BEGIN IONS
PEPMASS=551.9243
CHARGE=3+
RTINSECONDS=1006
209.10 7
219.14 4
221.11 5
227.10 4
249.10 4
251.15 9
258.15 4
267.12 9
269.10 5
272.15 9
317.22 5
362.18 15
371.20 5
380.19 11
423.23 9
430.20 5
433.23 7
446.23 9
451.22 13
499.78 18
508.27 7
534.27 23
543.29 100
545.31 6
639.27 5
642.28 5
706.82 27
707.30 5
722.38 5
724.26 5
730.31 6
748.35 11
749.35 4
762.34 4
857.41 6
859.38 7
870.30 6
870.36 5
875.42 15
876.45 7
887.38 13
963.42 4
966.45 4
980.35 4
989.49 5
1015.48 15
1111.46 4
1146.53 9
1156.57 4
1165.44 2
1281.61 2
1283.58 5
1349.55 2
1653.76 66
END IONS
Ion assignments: 446.23 (y4); 543.29 (y5); 272.15 (y5^2+); 887.38 (y8); 1015.48 (y9); 1146.53 (y10); 1283.58 (y11); 642.28 (y11^2+); 706.82 (y12^2+); 371.20 (b3); 870.36 (y8-NH3); 762.34 (y13-NH3^2+); 1653.76 (prec)
Proposed sequence: IQEHMKDNDPSSPR [confident]
Molecular formula: C67H108N22O25S; Calculated mass: 1652.7577 Da; Mass error: -4.0 ppm; Bond coverage: 7 of 13; Observed mass: 1652.751 Da

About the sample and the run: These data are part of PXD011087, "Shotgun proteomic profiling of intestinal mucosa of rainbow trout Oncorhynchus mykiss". The biological material was derived from Oncorhynchus mykiss. Cleaved with trypsin. Acquired on TripleTOF 5600.